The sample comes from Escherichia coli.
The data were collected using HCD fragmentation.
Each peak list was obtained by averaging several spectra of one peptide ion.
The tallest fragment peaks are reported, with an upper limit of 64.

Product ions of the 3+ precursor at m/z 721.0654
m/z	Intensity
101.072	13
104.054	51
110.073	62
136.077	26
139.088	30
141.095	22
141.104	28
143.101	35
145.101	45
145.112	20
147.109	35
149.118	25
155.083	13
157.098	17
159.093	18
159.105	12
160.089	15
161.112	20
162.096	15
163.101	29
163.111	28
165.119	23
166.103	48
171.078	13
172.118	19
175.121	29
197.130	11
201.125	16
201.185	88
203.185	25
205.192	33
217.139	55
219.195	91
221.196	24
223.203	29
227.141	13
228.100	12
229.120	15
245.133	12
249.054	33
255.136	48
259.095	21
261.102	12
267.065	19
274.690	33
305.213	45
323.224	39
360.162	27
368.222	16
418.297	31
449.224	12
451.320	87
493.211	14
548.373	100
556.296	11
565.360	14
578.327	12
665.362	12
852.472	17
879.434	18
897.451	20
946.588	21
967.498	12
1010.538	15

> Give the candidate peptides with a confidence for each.
- [iTRAQ8plex]-LC[Carbamidomethyl]SMTLTSGSTGLPK[iTRAQ8plex] | 99%

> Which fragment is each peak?
451.320 = y1 +K[iTRAQ8plex], 548.373 = y2 +P, 274.690 = y2++, 418.297 = b1 +[iTRAQ8plex]-L, 578.327 = b2 +C[Carbamidomethyl], 665.362 = b3 +S, 897.451 = b5 +MT, 1010.538 = b6 +L, 879.434 = b5-H2O, 104.054 = imm. M, 305.213 = cleaved tag

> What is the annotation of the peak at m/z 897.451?
The ion b5 accounts for m/z 897.451: the first 5 residues (LCSMT), charge 1+.

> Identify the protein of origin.
2-succinylbenzoate--CoA ligase (menE, P37353), residues 136 to 150.